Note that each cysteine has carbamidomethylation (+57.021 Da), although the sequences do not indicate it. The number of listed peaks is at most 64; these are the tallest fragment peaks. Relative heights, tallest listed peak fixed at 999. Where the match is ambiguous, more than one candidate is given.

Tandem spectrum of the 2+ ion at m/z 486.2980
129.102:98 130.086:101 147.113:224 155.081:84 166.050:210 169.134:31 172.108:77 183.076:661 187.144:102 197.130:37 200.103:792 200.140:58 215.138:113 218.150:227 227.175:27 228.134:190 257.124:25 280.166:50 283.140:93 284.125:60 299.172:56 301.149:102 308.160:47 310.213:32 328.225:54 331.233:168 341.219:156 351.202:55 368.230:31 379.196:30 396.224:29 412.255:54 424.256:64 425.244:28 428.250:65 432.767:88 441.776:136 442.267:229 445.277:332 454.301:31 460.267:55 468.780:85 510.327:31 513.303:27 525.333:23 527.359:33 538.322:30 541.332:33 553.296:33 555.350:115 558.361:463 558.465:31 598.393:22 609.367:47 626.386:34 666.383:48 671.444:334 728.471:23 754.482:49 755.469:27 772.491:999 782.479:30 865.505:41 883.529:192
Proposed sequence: AQTLLNLAK
Assignment confidence: 99%
Modified residues: none
Elemental formula: C43H78N12O13
Error: +0.3 ppm
Share of listed intensity explained: 82%
Cleavages seen: 7 of 8
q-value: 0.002
Source protein: cAMP-activated global transcriptional regulator CRP (crp, P0ACK0)
Taxon: Escherichia coli
Specificity: one end was not made by the enzyme
Stretches of unproven order: A1-Q2
Fragment annotation: [(772.491, "y7+"), (200.103, "b2+"), (183.076, "b2-NH3+"), (558.361, "y5+"), (671.444, "y6+"), (445.277, "y4+"), (442.267, "y8-NH3++"), (218.150, "y2+"), (147.113, "y1+"), (883.529, "y8-NH3+"), (228.134, "int LN"), (331.233, "y3+"), (341.219, "int LLN"), (441.776, "y8-H2O++"), (215.138, "int TL"), (187.144, "int TL-CO"), (301.149, "b3+"), (130.086, "y1-NH3+"), (129.102, "y1-H2O+"), (283.140, "b3-H2O+"), (172.108, "a2+"), (428.250, "y4-NH3+"), (284.125, "b3-NH3+"), (200.140, "y2-H2O+"), (299.172, "int NLA"), (412.255, "int LNLA"), (328.225, "int TLL"), (754.482, "y7-H2O+"), (197.130, "int TL-H2O"), (541.332, "y5-NH3+"), (310.213, "int TLL-H2O"), (454.301, "int LLNL"), (396.224, "b4-H2O+"), (755.469, "y7-NH3+"), (227.175, "int LL")]

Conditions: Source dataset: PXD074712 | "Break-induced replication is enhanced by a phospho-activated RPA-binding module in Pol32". The study covers Escherichia coli and Saccharomyces cerevisiae. Digestion of the proteins employed trypsin. Precursors were fragmented using HCD; instrument: Orbitrap Exploris 480.